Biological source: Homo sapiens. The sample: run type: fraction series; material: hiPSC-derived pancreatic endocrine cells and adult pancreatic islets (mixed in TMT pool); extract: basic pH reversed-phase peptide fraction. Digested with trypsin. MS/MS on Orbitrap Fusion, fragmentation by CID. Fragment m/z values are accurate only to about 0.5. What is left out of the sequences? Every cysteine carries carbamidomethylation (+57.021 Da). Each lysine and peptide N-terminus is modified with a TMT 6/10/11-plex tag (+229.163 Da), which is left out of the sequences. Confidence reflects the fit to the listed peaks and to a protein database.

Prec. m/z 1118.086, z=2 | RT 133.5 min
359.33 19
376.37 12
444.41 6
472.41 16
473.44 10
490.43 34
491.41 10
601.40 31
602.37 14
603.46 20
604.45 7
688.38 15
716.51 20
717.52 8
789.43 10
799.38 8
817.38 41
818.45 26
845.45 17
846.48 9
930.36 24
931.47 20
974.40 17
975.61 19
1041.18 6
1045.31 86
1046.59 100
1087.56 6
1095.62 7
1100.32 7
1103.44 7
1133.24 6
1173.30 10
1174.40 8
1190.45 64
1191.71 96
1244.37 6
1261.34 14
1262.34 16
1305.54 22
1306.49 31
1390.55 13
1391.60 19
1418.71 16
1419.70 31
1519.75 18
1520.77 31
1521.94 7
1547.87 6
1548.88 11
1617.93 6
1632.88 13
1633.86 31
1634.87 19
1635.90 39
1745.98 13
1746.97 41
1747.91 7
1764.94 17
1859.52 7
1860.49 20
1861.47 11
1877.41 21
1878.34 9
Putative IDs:
1. EIESEIDSEEELINK: near certain
PTMs: only the fixed ones | Chemical formula: C90[13C]8H161N19[15N]2O37 | Calculated monoisotopic mass: 2234.1571 Da | Intensity explained: 48% | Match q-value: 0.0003 | Source protein: DNA replication licensing factor MCM6 (MCM6, Q14566) | Taxon: Homo sapiens
Assignments: 1045.31 b7, 1190.45 y8, 817.38 b5, 490.43 y2, 601.40 b3, 818.45 b5 13C, 930.36 b6, 1305.54 y9, 716.51 y4, 603.46 y3, 359.33 b1, 1519.75 b11, 974.40 y6, 845.45 y5, 1418.71 y10, 472.41 b2, 688.38 b4, 602.37 b3 13C, 1745.98 b13, 1632.88 b12, 1390.55 b10, 376.37 y1, 491.41 y2 13C, 789.43 a5, 846.48 y5 13C, 799.38 b5-H2O, 717.52 y4 13C, 604.45 y3 13C, 1103.44 y7, 1547.87 y11, 1617.93 y12-NH3, 444.41 a2